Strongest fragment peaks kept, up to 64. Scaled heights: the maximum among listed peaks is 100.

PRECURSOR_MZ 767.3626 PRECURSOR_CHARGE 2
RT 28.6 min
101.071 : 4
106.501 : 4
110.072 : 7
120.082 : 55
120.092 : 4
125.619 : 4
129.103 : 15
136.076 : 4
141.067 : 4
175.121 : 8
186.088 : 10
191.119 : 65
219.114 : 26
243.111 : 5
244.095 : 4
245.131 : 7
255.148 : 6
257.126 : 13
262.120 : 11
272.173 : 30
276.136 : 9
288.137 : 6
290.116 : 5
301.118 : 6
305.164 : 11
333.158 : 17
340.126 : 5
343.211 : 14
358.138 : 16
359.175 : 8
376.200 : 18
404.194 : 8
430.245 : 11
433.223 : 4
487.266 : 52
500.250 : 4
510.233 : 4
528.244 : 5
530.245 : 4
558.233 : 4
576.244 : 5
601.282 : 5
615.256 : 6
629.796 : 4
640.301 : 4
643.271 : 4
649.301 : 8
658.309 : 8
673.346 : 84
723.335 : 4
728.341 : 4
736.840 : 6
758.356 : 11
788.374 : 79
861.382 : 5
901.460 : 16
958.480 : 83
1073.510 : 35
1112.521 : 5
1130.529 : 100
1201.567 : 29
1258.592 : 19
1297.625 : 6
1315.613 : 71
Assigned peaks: immonium F = 120.082; y1 = 175.121; GGA internal = 186.088; a2 = 191.119; b2 = 219.114; GGAG internal = 243.111; AGD internal = 244.095; y2-NH3 = 255.148; FGG internal = 262.120; y2 = 272.173; b3 = 276.136; GAGD internal = 301.118; a4 = 305.164; b4 = 333.158; y3 = 343.211; a5 = 376.200; b5 = 404.194; y4 = 430.245; y5 = 487.266; b7-H2O = 558.233; b7 = 576.244; y12^2 = 601.282; b8-H2O = 615.256; y13^2 = 629.796; y14-H2O^2 = 649.301; y14^2 = 658.309; y6 = 673.346; y15-NH3^2 = 723.335; b9-H2O = 728.341; p-H2O^2 = 758.356; y7 = 788.374; b10 = 861.382; y8 = 901.460; y9 = 958.480; y10 = 1073.510; y11-H2O = 1112.521; y11 = 1130.529; y12 = 1201.567; y13 = 1258.592; y14 = 1315.613
Best match: AFGGAGDGLDWGSAPR
Confidence: 99%
Modified residues: none; Monoisotopic mass: 1532.7008 Da; Error: +6.4 ppm; Backbone bonds with an ion: 14 of 15; Source protein: L-glutamate gamma-semialdehyde dehydrogenase (C3Y92_01280, A0A4V0YQD7); Residues: 181-196; Observed mass: 1532.711 Da

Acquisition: Experimental condition: material: cells; genotype: wild type; treatment: electron donor: ethanol; dose: 20 mM; medium: sulfate basal medium with cobalt and vitamin B12; time: mid-exponential phase. The enzyme used for digestion was trypsin. Instrument: Orbitrap Exploris 480 (fragmentation by HCD).